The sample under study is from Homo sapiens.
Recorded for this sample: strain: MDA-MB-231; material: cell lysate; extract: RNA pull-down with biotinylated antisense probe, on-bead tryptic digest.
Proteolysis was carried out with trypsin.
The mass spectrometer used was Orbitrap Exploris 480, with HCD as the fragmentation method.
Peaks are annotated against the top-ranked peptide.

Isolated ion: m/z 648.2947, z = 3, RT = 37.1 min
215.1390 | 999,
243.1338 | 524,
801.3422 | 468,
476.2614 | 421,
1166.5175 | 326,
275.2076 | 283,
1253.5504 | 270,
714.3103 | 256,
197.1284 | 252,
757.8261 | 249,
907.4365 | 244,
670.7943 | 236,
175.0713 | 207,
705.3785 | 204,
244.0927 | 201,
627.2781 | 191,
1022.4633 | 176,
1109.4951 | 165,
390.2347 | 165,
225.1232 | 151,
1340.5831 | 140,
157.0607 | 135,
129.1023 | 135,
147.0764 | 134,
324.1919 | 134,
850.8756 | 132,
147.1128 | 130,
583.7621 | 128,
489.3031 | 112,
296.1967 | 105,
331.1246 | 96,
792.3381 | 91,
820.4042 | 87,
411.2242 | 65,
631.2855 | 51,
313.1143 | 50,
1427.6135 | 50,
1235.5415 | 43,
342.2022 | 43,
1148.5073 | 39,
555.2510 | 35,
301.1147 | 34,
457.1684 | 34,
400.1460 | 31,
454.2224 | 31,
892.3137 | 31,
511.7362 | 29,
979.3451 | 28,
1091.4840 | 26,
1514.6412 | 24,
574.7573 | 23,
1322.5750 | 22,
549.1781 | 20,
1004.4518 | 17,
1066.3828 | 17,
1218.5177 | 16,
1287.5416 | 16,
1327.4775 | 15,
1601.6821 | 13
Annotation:
147.11  y1
275.21  y2
390.23  y3
489.30  y4
705.38  y6
820.40  y7
907.44  y8
454.22  y8²⁺
1022.46  y9
511.74  y9²⁺
1109.50  y10
555.25  y10²⁺
1166.52  y11
583.76  y11²⁺
1253.55  y12
627.28  y12²⁺
1340.58  y13
670.79  y13²⁺
1427.61  y14
714.31  y14²⁺
1514.64  y15
757.83  y15²⁺
1601.68  y16
801.34  y16²⁺
850.88  y17²⁺
243.13  b2
342.20  b3
129.10  y1-H2O
1004.45  y9-H2O
1091.48  y10-H2O
1148.51  y11-H2O
574.76  y11-H2O²⁺
1235.54  y12-H2O
1322.58  y13-H2O
792.34  y16-H2O²⁺
225.12  b2-H2O
324.19  b3-H2O
411.22  b4-H2O
215.14  a2
147.08  int SS-CO
157.06  int SS-H2O
175.07  int SS
Best candidate: ELVSSSSSGSDSDSEVDKK (prob. 99%)
Theoretical neutral mass: 1941.8651 Da
Error: -1.4 ppm
Matched intensity: 83%
Bonds covered: 16 of 18
Protein match: Activated RNA polymerase II transcriptional coactivator p15 (SUB1, P53999)
Protein's organism: Homo sapiens
Neutral mass: 1941.862 Da
Residues the ladder does not order: E1-L2, S14-E15